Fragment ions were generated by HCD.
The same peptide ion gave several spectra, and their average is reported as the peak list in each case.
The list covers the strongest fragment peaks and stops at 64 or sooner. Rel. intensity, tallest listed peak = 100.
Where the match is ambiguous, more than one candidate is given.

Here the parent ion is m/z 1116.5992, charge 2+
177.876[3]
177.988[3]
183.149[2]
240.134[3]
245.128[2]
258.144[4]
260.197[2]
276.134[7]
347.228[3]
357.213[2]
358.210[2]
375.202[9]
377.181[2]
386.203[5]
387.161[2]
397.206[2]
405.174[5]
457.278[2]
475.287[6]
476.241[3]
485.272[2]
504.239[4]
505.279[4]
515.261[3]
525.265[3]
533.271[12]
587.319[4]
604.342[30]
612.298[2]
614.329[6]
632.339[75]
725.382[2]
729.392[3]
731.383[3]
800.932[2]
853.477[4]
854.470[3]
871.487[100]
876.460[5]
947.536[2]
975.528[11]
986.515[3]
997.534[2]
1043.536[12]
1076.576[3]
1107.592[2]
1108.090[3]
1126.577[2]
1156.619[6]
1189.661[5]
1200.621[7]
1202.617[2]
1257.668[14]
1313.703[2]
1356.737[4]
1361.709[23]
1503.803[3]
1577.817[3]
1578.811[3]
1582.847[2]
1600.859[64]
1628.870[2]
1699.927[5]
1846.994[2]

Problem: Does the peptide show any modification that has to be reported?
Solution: No.

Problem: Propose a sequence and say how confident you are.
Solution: KEGAFVPFVTLGDPGIEQSLK (prob. 99%)

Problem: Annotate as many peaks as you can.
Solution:
m/z 260.197: y2
m/z 347.228: y3
m/z 475.287: y4
m/z 871.487: y8
m/z 986.515: y9
m/z 1043.536: y10
m/z 1156.619: y11
m/z 1257.668: y12
m/z 1356.737: y13
m/z 1503.803: y14
m/z 1600.859: y15
m/z 800.932: y15^2+
m/z 1699.927: y16
m/z 1846.994: y17
m/z 258.144: b2
m/z 386.203: b4
m/z 533.271: b5
m/z 632.339: b6
m/z 729.392: b7
m/z 876.460: b8
m/z 975.528: b9
m/z 1076.576: b10
m/z 1189.661: b11
m/z 1361.709: b13
m/z 1628.870: b16
m/z 457.278: y4-18
m/z 853.477: y8-18
m/z 1582.847: y15-18
m/z 240.134: b2-18
m/z 515.261: b5-18
m/z 614.329: b6-18
m/z 358.210: a4
m/z 505.279: a5
m/z 604.342: a6
m/z 947.536: a9
m/z 1107.592: p-18^2+
m/z 1108.090: p-17^2+
m/z 245.128: int. PF
m/z 276.134: int. GAF
m/z 375.202: int. GAFV
m/z 397.206: int. PGIE
m/z 405.174: int. EGAF
m/z 525.265: int. PGIEQ
m/z 612.298: int. PGIEQS
m/z 854.470: y8-18 isotope

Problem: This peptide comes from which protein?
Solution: Tryptophan synthase alpha chain (trpA, P0A877), residues 15 to 35.

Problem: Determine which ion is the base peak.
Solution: m/z 871.487 corresponds to y8, i.e. the last 8 residues (PGIEQSLK), charge 1+.

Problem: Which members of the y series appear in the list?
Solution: y2, y3, y4, y8, y9, y10, y11, y12, y13, y14, y15, y16 and y17.

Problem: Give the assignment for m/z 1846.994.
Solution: m/z 1846.994 is assigned as y17, that is, the last 17 residues (FVPFVTLGDPGIEQSLK), charge 1+.